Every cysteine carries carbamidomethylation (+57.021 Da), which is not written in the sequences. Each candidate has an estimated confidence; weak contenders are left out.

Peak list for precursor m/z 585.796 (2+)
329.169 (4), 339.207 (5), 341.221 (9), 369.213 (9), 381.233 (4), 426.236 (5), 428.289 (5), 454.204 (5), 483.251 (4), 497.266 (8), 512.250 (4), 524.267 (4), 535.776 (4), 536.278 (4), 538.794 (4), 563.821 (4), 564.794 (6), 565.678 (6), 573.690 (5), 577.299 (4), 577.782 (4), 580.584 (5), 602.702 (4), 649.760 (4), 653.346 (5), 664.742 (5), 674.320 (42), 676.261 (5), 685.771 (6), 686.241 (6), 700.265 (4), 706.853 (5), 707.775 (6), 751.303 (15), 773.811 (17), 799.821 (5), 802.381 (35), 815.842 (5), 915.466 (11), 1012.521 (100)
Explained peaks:
b4: 369.213
internal PLQS: 426.236
b5: 497.266
y5: 674.320
y6: 802.381
y7: 915.466
y8: 1012.521
Best match: TGPLQSPWER (high, 90%)
Modifications: none
Chemical formula: C52H79N15O16
Monoisotopic mass: 1169.5829 Da
Taxon: Saccharomyces cerevisiae
Neutral mass: 1169.577 Da
Order not fixed by the main ion series: T1-G2, S6-R10

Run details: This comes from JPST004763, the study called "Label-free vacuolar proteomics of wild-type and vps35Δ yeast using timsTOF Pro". The sample is from Saccharomyces cerevisiae. Recorded for this sample: strain: BY4741; material: isolated vacuoles; genotype: wild type; time: stationary phase. The proteins were cleaved with trypsin. Tandem mass spectra were obtained on timsTOF Pro.